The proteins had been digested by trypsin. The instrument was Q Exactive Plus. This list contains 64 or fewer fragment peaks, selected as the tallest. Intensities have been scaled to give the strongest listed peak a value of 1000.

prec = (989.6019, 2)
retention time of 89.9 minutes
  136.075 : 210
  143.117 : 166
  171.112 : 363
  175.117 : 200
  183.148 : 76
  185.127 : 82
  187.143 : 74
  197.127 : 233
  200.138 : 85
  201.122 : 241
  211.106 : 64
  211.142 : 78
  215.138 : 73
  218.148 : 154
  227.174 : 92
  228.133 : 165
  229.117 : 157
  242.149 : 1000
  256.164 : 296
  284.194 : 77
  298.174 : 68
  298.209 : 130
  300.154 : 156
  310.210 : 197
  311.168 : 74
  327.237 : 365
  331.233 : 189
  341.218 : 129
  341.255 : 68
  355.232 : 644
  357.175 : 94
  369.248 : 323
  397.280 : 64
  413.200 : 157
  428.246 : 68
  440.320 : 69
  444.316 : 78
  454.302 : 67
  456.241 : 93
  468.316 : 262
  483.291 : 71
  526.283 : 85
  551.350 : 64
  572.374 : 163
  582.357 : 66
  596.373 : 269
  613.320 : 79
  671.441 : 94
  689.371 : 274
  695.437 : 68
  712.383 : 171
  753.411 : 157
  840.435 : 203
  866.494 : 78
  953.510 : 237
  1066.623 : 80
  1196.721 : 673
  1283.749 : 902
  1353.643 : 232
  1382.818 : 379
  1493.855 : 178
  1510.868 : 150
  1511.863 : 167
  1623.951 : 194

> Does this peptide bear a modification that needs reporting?
No modifications to list.

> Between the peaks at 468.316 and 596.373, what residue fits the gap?
The interval measures 128.057 and matches glutamine (Q), residue mass 128.059.

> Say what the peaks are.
{"b_3": 242.149, "y_12": 1283.749, "y_11": 1196.721, "b_4": 355.232, "y_13": 1382.818, "a_4": 327.237, "b_2": 171.112, "internal AALL": 369.248, "internal AAL": 256.164, "b_6": 596.373, "b_5": 468.316, "y_2-NH3": 201.122, "internal PV": 197.127, "y_15": 1623.951, "y_3": 331.233, "y_14-NH3": 1493.855, "y_14+i": 1511.863, "a_2": 143.117, "internal QV": 228.133, "y_5": 572.374, "internal PVTD": 413.200, "internal DI": 229.117, "y_2": 218.148, "y_14": 1510.868, "internal ALL": 298.209, "internal LQV": 341.218, "y_6": 671.441, "internal DIVQ": 456.241, "internal LL": 227.174, "y_2-H2O": 200.138, "internal PVTDI": 526.283, "internal AL": 185.127, "y_4": 444.316, "a_5": 440.320, "b_7": 695.437, "internal PVT": 298.174, "internal LQVS": 428.246, "internal LLQV": 454.302}

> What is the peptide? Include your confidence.
VAALLQVSPVTDIVQILAK, 0.99

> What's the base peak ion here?
The peak at m/z 242.149 is b_3: the first 3 residues (VAA), charge 1+.

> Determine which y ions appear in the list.
y2, y3, y4, y5, y6, y11, y12, y13, y14 and y15.

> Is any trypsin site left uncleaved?
The peptide contains none.